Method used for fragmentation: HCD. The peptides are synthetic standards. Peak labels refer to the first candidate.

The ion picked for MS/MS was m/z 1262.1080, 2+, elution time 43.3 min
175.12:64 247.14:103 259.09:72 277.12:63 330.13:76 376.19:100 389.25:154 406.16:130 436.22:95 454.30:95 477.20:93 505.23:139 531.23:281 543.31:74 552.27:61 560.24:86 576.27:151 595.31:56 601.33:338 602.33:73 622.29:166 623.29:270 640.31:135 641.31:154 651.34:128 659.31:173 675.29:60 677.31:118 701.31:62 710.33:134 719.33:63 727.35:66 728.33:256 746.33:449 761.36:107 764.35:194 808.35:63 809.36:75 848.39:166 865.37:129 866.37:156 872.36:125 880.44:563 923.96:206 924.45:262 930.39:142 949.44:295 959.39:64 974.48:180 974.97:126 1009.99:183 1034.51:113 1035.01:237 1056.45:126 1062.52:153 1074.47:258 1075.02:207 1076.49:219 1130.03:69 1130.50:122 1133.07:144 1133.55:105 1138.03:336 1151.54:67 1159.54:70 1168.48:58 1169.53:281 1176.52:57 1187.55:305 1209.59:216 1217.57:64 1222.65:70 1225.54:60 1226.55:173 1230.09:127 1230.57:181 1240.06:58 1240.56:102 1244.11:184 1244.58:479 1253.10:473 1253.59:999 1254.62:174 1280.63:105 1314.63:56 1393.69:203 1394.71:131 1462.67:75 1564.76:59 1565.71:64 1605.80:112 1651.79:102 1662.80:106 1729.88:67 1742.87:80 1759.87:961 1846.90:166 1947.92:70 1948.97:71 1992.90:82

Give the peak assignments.
247.14 → b2
259.09 → internal EE
330.13 → internal EEA
376.19 → b3
389.25 → y3
406.16 → internal FEE
477.20 → internal FEEA
505.23 → b4
576.27 → b5
601.33 → y5
659.31 → b6-H2O
677.31 → b6
746.33 → b7-H2O
761.36 → y6
764.35 → b7
848.39 → y7
880.44 → y16²⁺
923.96 → y17²⁺
924.45 → y17²⁺+i
949.44 → y8
974.48 → y18²⁺
1009.99 → y19²⁺
1062.52 → y9
1130.03 → y21-H2O²⁺
1130.50 → b11
1209.59 → y10
1253.10 → precursor-H2O²⁺
1253.59 → precursor-NH3²⁺
1280.63 → y11
1314.63 → b13
1393.69 → y12
1605.80 → y14
1662.80 → y15
1742.87 → y16-NH3
1759.87 → y16
1846.90 → y17
1947.92 → y18

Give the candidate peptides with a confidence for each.
VFEEATSPGPDLAFLTSC(cam)PDKNK (confidence 99%)

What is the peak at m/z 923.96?
m/z 923.96 represents y17²⁺, namely the last 17 residues (SPGPDLAFLTSCPDKNK), charge 2+.

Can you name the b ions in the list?
b2, b3, b4, b5, b6, b7, b11 and b13.

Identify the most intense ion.
The signal at m/z 1253.59 is annotated precursor-NH3²⁺: the whole peptide after loss of ammonia.